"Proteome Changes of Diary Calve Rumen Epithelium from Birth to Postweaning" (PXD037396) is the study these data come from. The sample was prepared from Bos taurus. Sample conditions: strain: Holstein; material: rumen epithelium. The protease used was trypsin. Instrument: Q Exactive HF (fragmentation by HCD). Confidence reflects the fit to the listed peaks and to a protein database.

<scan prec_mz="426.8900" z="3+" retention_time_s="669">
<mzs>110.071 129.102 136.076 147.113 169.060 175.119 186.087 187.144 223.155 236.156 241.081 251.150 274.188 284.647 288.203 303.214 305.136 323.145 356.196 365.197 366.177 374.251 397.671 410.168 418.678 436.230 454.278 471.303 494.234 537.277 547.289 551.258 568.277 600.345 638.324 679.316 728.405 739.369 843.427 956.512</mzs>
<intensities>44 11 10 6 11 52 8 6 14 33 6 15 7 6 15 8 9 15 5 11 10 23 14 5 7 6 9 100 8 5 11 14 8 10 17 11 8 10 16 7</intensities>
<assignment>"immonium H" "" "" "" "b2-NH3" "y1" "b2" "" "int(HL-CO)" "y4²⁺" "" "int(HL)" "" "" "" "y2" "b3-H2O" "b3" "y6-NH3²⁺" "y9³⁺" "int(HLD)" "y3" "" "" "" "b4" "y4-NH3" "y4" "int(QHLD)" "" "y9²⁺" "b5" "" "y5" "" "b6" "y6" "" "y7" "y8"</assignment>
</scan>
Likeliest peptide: GQHLDQEPAKR
Confidence: 99%
Modified residues: none
Error: +0.4 ppm
Intensity explained: 77%
Protein: Involucrin (IVL, A0ABI0P6Q9)
Protein's organism: Bos taurus
Cleavage: one end was not made by the enzyme